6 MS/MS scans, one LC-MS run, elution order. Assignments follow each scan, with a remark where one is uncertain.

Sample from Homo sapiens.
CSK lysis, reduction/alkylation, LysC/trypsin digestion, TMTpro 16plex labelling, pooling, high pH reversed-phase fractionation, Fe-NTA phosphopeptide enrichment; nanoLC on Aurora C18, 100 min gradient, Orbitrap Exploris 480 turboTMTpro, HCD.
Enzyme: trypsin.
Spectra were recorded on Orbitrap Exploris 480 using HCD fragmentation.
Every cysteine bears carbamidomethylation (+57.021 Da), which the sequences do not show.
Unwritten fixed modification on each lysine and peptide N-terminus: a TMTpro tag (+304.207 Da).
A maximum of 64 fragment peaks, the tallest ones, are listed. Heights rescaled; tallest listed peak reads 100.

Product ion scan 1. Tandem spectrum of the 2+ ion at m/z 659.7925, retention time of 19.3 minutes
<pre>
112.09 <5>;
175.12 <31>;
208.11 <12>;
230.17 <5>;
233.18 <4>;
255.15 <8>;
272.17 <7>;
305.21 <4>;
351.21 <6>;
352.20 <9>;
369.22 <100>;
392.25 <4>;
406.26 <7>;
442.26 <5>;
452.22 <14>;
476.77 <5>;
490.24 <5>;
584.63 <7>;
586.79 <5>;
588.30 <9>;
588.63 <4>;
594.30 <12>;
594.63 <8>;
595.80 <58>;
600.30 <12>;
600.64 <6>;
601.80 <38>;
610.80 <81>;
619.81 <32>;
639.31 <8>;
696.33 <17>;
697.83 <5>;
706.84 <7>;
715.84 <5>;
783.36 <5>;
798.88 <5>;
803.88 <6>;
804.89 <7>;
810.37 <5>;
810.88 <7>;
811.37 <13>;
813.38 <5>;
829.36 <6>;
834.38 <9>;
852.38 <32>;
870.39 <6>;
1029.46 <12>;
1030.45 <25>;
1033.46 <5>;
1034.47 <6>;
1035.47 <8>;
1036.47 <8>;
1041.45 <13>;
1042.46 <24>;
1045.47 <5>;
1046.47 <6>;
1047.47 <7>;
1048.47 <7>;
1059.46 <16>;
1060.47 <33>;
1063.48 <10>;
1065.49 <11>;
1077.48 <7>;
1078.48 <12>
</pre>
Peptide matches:
1. SCSGSS[Phospho]PPR: 98%
Monoisotopic mass: 1317.5709 Da
Intensity explained: 37%
Protein's organism: Homo sapiens
Order not fixed by the main ion series: C2-S3
Fragment matches: y1 at 175.12, y2 at 272.17, y3 at 369.22, b1 at 392.25, b3 at 639.31, b4 at 696.33, b5 at 783.36, y2-NH3 at 255.15, y3-H2O at 351.21, y3-NH3 at 352.20, y8-H3PO4 at 829.36, b6-H3PO4 at 852.38, precursor-H3PO4++ at 610.80, R-NH3 immonium at 112.09, whole tag at 305.21

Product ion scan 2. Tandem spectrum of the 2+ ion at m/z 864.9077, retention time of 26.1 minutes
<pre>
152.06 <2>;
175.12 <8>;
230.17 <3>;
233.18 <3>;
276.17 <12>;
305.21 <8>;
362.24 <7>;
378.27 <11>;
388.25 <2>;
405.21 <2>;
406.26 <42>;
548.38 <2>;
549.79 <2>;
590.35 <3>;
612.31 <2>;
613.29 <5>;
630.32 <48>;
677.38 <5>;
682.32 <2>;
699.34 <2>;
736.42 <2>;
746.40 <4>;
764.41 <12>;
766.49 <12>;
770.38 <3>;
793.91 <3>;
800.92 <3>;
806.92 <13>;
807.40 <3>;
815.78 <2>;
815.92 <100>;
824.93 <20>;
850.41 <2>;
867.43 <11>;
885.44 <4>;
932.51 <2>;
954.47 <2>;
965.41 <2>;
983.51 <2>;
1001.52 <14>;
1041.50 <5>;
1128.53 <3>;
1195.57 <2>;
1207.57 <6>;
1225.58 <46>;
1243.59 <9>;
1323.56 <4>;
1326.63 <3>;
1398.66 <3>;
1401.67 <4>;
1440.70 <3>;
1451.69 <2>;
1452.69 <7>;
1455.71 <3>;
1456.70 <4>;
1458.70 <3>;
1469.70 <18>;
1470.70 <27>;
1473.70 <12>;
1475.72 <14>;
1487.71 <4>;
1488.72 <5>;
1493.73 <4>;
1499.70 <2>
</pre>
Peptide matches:
1. TPSSSPAS[Phospho]PQETR: 99%
Monoisotopic mass: 1727.8052 Da
Intensity explained: 62%
Protein's organism: Homo sapiens
Order not fixed by the main ion series: P2-S3, P6-A7, P9-Q10
Fragment matches: y1 at 175.12, y2 at 276.17, y3 at 405.21, y5 at 630.32, y8 at 965.41, y12 at 1323.56, b1 at 406.26, b3 at 590.35, b4 at 677.38, b5 at 764.41, b7 at 932.51, y5-H2O at 612.31, y5-NH3 at 613.29, y6-H3PO4 at 699.34, y7-H3PO4 at 770.38, y8-H3PO4 at 867.43, y9-H3PO4 at 954.47, y10-H3PO4 at 1041.50, y11-H3PO4 at 1128.53, y12-H3PO4 at 1225.58, b5-H2O at 746.40, b8-H3PO4 at 1001.52, a1 at 378.27, a5 at 736.42, precursor-H3PO4++ at 815.92, whole tag at 305.21

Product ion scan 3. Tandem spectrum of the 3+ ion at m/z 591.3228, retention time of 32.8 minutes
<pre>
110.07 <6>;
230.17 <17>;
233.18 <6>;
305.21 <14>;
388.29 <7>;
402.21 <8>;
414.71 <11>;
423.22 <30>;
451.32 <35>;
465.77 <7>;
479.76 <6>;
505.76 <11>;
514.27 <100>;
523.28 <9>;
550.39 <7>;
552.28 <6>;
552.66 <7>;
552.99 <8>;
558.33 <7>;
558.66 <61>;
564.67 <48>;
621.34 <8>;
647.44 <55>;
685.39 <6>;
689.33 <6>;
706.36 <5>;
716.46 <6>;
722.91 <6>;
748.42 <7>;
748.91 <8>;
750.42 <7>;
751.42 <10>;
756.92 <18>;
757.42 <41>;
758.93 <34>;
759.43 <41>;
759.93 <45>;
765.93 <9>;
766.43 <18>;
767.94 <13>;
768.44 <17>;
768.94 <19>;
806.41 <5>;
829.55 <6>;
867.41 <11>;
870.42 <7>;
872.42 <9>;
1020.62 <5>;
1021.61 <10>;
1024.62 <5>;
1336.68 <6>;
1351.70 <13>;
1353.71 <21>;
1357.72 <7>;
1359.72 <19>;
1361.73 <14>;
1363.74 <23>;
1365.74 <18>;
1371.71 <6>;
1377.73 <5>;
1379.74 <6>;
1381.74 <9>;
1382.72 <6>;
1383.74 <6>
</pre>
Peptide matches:
1. SCHRLS[Phospho]PVK: 99%
Monoisotopic mass: 1770.9461 Da
Intensity explained: 34%
Protein's organism: Homo sapiens
Order not fixed by the main ion series: S1-C2
Fragment matches: y1 at 451.32, y2 at 550.39, y3 at 647.44, b2 at 552.28, b3 at 689.33, b4++ at 423.22, b5++ at 479.76, y4-H3PO4 at 716.46, y5-H3PO4 at 829.55, b4-NH3++ at 414.71, b6-H3PO4++ at 514.27, precursor-H3PO4+++ at 558.66, H immonium at 110.07, whole tag at 305.21

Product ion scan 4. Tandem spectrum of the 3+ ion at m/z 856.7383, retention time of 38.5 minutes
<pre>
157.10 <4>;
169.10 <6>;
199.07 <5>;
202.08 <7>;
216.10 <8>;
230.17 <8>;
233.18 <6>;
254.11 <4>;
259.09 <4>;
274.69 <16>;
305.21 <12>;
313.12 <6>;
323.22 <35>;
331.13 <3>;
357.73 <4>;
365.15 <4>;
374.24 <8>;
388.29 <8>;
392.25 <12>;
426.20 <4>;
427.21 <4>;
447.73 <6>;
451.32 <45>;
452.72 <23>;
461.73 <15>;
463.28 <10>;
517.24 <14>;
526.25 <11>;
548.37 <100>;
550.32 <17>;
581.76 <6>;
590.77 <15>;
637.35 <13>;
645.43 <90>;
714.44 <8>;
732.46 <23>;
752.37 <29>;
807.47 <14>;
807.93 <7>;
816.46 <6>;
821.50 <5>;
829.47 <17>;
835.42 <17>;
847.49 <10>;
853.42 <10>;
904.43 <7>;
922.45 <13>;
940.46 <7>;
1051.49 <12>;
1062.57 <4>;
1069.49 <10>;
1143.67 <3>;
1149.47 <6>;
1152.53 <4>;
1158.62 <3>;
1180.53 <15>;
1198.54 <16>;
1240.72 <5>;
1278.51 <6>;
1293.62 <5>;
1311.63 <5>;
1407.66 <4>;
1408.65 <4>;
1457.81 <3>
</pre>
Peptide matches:
1. SASSDTS[Phospho]EELNSQDSPPK picked at isotope +1: 95%
Monoisotopic mass: 2566.1933 Da
Intensity explained: 70%
Protein's organism: Homo sapiens
Order not fixed by the main ion series: S7-E8, L10-N11, S12-Q13
Fragment matches: y1 at 451.32, y2 at 548.37, y2++ at 274.69, y3 at 645.43, y3++ at 323.22, y4 at 732.46, y5 at 847.49, y7 at 1062.57, b1 at 392.25, b2 at 463.28, b3 at 550.32, b4 at 637.35, b5 at 752.37, b6 at 853.42, b8 at 1149.47, b9 at 1278.51, y4-H2O at 714.44, y4-H2O++ at 357.73, y5-H2O at 829.47, b6-H2O at 835.42, b7-H3PO4 at 922.45, b8-H3PO4 at 1051.49, b9-H3PO4 at 1180.53, b10-H3PO4 at 1293.62, b11-H3PO4 at 1407.66, NS internal at 202.08, SQ internal at 216.10, EE internal at 259.09, SQD-H2O internal at 313.12, SQD internal at 331.13, whole tag at 305.21, b11-H3PO4 M+1 at 1408.65

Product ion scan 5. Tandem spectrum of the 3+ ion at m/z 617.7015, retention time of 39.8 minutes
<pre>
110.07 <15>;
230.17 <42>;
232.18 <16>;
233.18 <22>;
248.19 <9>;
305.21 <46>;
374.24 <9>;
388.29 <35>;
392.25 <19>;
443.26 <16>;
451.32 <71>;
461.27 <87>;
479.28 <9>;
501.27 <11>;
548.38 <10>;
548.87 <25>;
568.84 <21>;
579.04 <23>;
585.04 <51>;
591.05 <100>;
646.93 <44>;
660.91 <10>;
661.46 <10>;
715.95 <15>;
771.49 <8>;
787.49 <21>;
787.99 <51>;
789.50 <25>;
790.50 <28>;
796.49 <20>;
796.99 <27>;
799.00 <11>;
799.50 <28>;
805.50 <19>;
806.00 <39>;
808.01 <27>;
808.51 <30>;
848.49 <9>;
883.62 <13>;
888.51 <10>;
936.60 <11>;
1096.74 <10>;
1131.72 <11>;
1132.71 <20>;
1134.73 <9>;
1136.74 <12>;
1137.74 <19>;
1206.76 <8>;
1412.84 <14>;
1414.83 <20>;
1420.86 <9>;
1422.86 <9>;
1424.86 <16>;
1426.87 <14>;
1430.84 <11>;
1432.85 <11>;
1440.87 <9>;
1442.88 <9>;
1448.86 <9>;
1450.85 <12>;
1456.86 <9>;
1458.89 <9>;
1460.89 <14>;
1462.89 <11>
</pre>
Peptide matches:
1. SS[Phospho]PVNVKK: 99%
Monoisotopic mass: 1850.0848 Da
Intensity explained: 27%
Protein's organism: Homo sapiens
Order not fixed by the main ion series: P3-V4, N5-V6
Fragment matches: y1 at 451.32, y2 at 883.62, y4 at 1096.74, y4++ at 548.87, y6++ at 646.93, b1 at 392.25, b2-H3PO4 at 461.27, precursor-H3PO4+++ at 585.04, whole tag at 305.21

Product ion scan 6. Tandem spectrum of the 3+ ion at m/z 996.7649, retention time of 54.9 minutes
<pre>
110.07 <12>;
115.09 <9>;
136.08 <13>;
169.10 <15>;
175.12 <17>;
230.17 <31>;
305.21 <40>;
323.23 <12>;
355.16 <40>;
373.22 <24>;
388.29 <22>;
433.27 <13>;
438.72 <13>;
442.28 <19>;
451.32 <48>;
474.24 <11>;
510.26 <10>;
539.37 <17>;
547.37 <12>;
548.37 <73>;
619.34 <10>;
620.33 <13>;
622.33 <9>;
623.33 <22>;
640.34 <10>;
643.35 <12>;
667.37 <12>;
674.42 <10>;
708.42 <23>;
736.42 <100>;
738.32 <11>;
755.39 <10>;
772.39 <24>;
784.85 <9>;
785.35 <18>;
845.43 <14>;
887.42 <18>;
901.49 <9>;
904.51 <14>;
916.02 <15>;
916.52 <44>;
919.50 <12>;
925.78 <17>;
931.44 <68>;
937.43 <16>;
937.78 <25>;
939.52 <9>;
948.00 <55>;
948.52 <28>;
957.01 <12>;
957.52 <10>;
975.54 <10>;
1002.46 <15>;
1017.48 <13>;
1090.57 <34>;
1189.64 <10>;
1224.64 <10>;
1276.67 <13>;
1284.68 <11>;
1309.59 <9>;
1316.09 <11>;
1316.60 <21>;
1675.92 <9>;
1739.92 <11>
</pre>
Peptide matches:
1. QFSIQAEDERES[Phospho]T[Phospho]DDESNPLGR picked at isotope +1: 40%
2. QFS[Phospho]IQAEDEREST[Phospho]DDESNPLGR picked at isotope +1: 20%
3. QFS[Phospho]IQAEDERES[Phospho]TDDESNPLGR picked at isotope +1: 20%
Fragment matches, assuming the first: y1 at 175.12, y4 at 442.28, y6 at 643.35, y7 at 772.39, y8 at 887.42, y9 at 1002.46, b1 at 433.27, b3 at 667.37, whole tag at 305.21